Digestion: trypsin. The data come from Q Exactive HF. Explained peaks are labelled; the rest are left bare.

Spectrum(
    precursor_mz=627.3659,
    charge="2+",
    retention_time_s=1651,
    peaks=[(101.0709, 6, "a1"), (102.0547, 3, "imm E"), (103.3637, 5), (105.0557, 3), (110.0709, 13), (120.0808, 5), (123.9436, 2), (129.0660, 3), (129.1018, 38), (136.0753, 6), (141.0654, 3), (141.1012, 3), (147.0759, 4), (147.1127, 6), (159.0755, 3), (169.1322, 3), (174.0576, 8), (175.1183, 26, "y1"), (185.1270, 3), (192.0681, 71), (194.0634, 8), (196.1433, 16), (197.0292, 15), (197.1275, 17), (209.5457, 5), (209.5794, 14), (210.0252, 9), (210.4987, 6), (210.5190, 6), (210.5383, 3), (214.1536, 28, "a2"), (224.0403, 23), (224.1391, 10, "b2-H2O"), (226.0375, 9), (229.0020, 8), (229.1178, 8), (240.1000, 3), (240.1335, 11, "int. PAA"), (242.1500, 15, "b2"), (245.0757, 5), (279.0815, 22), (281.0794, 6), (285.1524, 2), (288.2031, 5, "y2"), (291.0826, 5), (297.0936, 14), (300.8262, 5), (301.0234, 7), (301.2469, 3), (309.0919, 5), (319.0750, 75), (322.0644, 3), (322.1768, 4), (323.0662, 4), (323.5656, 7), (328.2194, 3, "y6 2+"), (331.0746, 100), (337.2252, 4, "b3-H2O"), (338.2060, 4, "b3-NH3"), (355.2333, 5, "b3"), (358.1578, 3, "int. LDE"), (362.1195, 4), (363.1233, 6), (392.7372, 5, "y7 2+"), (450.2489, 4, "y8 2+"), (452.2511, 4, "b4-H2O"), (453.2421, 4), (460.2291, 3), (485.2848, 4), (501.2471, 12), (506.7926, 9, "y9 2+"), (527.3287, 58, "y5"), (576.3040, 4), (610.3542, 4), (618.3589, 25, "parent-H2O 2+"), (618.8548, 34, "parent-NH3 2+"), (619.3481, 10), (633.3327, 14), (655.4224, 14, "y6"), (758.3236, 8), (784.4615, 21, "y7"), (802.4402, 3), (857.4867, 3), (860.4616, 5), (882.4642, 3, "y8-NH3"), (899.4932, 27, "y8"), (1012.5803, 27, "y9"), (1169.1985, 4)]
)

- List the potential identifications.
    QLLDEKPAAIR (prob. 99%)

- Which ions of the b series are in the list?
  b2 and b3.